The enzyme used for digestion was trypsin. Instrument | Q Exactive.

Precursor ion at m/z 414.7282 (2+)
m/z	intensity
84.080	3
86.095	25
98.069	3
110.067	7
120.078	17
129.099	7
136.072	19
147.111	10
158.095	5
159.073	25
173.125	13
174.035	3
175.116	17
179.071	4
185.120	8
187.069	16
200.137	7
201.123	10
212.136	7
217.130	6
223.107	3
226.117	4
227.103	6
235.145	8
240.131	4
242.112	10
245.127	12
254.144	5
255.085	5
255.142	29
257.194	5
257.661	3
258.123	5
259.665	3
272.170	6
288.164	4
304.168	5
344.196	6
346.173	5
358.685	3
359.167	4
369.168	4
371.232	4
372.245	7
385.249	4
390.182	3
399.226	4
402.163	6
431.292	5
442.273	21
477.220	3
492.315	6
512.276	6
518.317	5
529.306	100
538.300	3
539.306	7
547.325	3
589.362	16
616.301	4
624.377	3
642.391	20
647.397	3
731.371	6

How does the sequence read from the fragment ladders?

The 2+ precursor ion, m/z 414.7282, has neutral mass 827.442 Da.

From the C-terminus, the y series, with water plus one proton (19.018) as its origin:
y1 175.116: +156.098 = R
y2 272.170: +97.054 = P
y3 385.249: +113.079 = L/I
y4 442.273: +57.024 = G
y5 529.306: +87.033 = S
y6 642.391: +113.085 = L/I
Difference between MH+ and the last y ion: 186.06 = possibly A + D, or E + G

These steps get as far as <gap 186.06>LSGLPR, leaving the gaps open. Each L may be isoleucine.

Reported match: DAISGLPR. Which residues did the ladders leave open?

The gap of 186.06 is DA, calculated 186.064.
Whole peptide: calculated 827.450 Da, measured 827.442.

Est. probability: 99%
Ions assigned:
| m/z | ion |
|---|---|
| 86.095 | L/I immonium |
| 158.095 | y1-NH3 |
| 159.073 | a2 |
| 173.125 | int. IS-CO |
| 175.116 | y1 |
| 187.069 | b2 |
| 201.123 | int. IS |
| 255.142 | y2-NH3 |
| 272.170 | y2 |
| 369.168 | b4-H2O |
| 385.249 | y3 |
| 442.273 | y4 |
| 512.276 | y5-NH3 |
| 529.306 | y5 |
| 624.377 | y6-H2O |
| 642.391 | y6 |